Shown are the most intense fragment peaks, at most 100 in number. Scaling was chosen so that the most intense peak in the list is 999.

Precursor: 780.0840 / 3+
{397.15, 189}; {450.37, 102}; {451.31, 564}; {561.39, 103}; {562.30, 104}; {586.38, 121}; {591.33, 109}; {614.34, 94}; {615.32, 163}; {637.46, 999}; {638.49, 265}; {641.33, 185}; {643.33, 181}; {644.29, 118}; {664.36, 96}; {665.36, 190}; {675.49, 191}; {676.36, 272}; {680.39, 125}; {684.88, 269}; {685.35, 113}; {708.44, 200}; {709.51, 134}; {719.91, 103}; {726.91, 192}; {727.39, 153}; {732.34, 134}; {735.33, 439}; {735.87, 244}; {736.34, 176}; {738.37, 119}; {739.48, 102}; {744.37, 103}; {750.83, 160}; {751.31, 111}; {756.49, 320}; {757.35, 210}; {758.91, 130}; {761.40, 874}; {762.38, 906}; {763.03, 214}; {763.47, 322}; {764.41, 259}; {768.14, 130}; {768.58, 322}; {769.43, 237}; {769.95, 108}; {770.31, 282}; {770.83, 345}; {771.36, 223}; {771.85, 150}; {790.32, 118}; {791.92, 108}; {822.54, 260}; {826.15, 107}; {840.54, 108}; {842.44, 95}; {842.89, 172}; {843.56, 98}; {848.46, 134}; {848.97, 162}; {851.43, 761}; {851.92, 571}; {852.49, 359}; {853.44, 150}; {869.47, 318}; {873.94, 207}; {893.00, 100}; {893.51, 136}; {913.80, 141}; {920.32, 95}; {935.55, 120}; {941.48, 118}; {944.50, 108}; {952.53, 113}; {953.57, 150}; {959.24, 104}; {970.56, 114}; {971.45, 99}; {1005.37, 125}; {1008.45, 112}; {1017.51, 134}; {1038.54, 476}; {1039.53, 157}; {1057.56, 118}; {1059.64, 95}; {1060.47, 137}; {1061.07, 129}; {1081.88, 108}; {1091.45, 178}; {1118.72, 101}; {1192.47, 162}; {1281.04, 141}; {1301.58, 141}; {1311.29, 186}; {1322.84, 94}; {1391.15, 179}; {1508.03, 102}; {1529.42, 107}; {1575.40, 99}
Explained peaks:
  451.31 y1 +K(itraq8)
  637.46 y2 +W
  708.44 y3 +A
  822.54 y4 +N
  893.51 y5 +A
  641.33 y9(2+)
  684.88 y10(2+) +S
  735.33 y11(2+) +T
  791.92 y12(2+) +L
  848.46 y13(2+) +L
  941.48 y14(2+) +W
  643.33 b5
  756.49 b6 +L
  869.47 b7 +L
  970.56 b8 +T
  1057.56 b9 +S
  758.91 b14(2+)
  851.43 b16(2+) +NA
  944.50 b17(2+) +W
  952.53 b8-H2O
  953.57 b8-NH3
  638.49 y2 iso1
Top candidate: INTQWLLTSGTTEANAWK(itraq8)
Conf.: 99%
Modifications: an iTRAQ 8-plex tag on K18
Theoretical neutral mass: 2337.2272 Da
Mass error: +1.3 ppm
Cleavages seen: 11 of 17
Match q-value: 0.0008
Organism: Streptomyces avidinii

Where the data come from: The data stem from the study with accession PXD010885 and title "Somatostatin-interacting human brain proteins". Derived from Homo sapiens. The sample: material: brain frontal lobe extract; clinical group: non-dementia postmortem; extract: streptavidin affinity capture eluate with biotinylated somatostatin peptide baits; mixed baits: SST28, SST14, SST14Δ7–10 control. Proteolytic enzyme: trypsin. Mass spectrometer: Orbitrap Fusion ETD. Fragmentation method: CID. Fragment masses are of low resolution, good to about 0.5 m/z.